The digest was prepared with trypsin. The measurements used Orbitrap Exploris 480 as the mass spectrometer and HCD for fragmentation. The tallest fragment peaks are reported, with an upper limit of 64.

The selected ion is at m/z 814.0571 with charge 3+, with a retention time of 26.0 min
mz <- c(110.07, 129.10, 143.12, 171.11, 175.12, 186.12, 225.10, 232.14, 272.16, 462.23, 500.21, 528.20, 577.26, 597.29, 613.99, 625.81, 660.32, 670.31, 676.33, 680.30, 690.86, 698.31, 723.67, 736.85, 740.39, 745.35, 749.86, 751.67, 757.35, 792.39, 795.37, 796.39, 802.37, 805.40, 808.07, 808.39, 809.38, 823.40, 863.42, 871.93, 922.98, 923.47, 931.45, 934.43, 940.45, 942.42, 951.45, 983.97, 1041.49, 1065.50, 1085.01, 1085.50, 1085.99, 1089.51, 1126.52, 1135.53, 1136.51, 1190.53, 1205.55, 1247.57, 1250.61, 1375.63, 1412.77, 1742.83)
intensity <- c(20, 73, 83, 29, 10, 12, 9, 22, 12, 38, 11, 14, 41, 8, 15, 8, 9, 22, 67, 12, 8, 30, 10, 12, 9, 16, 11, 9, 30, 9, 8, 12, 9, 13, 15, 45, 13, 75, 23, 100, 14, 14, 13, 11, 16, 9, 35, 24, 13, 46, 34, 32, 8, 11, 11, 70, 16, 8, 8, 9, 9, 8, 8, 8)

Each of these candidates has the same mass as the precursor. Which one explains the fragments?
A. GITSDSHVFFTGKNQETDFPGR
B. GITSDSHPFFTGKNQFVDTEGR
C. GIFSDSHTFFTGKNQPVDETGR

Candidate B. b and y ions matched in the spectrum: 12 for A, 29 for B and 7 for C.

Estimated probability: 99%
Matched peaks: [(110.07, "immonium H"), (143.12, "a2"), (171.11, "b2"), (175.12, "y1"), (186.12, "internal GK"), (225.10, "internal SH"), (232.14, "y2"), (272.16, "b3"), (462.23, "y4"), (577.26, "y5"), (597.29, "y10^2"), (625.81, "y11^2"), (670.31, "a7"), (676.33, "y6"), (680.30, "b7-H2O"), (698.31, "b7"), (723.67, "y19^3"), (736.85, "b14-NH3^2"), (745.35, "b14^2"), (749.86, "y13^2"), (757.35, "y20^3"), (795.37, "b8"), (805.40, "y7-H2O"), (808.07, "parent-H2O^3"), (808.39, "parent-NH3^3"), (809.38, "b15^2"), (823.40, "y7"), (863.42, "y15-NH3^2"), (871.93, "y15^2"), (931.45, "y16-H2O^2"), (934.43, "y8-NH3"), (940.45, "y16^2"), (942.42, "b9"), (951.45, "y8"), (983.97, "y17^2"), (1041.49, "y18^2"), (1065.50, "y9"), (1085.01, "y19^2"), (1089.51, "b10"), (1126.52, "y20-H2O^2"), (1135.53, "y20^2"), (1190.53, "b11"), (1247.57, "b12"), (1250.61, "y11"), (1742.83, "y15")]